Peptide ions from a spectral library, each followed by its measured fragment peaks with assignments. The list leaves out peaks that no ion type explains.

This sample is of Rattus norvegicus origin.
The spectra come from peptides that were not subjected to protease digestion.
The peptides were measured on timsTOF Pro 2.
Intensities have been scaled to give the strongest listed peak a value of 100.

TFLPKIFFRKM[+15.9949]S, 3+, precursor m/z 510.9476
1429.783 [12] y11 / 1365.778 [11] y11-CH4SO / 1282.724 [66] y10
1169.638 [100] y9 / 1105.646 [42] y9-CH4SO / 1072.592 [25] y8
1008.597 [9] y8-CH4SO / 944.496 [37] y7 / 880.495 [19] y7-CH4SO
831.414 [32] y6 / 767.412 [17] y6-CH4SO / 700.438 [2] b6
684.341 [12] y5 / 633.364 [3] y10-NH3++ / 587.350 [4] b5
576.811 [6] y9-NH3++ / 486.297 [5] internal FLPK / 452.318 [6] internal LPKI
451.240 [3] internal FFR / 415.735 [4] b7-NH3++ / 362.201 [2] b3
339.234 [8] internal LPK / 249.123 [2] b2 / 221.129 [6] a2
Confidence: very strong, 99%

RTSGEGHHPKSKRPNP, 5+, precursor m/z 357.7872
1254.686 [55] y11 / 1060.577 [22] y9 / 923.528 [36] y8
826.474 [86] y7 / 809.480 [83] y7-NH3 / 808.466 [29] y7-H2O
725.331 [35] b7 / 698.376 [100] y6 / 611.363 [17] y5
597.385 [36] internal PKSKR / 588.266 [26] b6 / 560.268 [35] a6
483.281 [15] y4 / 413.744 [29] y7++ / 402.203 [33] b4
374.207 [22] a4 / 345.186 [39] b3 / 327.174 [67] y3
Confidence: very strong, 99%